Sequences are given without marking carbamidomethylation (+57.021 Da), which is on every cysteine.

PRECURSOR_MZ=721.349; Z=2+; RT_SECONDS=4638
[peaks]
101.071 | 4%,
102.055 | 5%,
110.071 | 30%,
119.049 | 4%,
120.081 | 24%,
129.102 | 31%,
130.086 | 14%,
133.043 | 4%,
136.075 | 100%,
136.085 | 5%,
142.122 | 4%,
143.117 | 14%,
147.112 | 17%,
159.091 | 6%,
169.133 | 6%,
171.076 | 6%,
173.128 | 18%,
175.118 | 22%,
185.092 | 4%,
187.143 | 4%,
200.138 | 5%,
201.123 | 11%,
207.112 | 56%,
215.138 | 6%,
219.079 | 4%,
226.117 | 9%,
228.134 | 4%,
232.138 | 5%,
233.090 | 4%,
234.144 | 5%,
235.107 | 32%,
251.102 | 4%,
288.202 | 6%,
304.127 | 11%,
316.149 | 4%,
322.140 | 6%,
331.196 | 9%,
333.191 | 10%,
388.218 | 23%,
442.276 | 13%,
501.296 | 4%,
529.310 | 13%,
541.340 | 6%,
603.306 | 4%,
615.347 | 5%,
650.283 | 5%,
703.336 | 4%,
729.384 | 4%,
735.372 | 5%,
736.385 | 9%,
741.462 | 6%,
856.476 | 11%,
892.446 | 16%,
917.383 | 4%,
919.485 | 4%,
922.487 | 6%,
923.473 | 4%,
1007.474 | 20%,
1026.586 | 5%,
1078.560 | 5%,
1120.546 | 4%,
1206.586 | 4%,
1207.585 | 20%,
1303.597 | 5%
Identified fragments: 147.112 (y1 +K); 234.144 (y2 +S); 331.196 (y3 +P); 388.218 (y4 +G); 501.296 (y5 +L); 615.347 (y6 +N); 729.384 (y7 +N); 892.446 (y8 +Y); 1007.474 (y9 +D); 1120.546 (y10 +L); 1207.585 (y11 +S); 235.107 (b2 +AY); 322.140 (b3 +S); 129.102 (y1-H2O); 130.086 (y1-NH3); 304.127 (b3-H2O); 207.112 (a2); 173.128 (int(SL-CO)); 185.092 (int(PS)); 200.138 (int(NL-CO)); 201.123 (int(SL)); 228.134 (int(NL)); 233.090 (int(YS-H2O)); 251.102 (int(YS)); 316.149 (int(SLD)); 136.075 (imm Y)
Top hit: AYSLDYNNLGPSK
Estimated confidence: 99%
Calculated monoisotopic mass: 1440.6885 Da
Protein's organism: Mytilus edulis
Residues the ladder does not order: A1-Y2

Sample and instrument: The origin of the sample is Mytilus edulis. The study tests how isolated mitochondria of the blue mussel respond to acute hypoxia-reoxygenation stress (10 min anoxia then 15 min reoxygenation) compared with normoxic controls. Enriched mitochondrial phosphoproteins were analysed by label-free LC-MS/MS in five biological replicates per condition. Sample conditions: material: digestive gland mitochondria; extract: phosphoprotein enrichment; treatment: normoxic control. Digestion of the proteins employed trypsin. These spectra were measured on Q Exactive.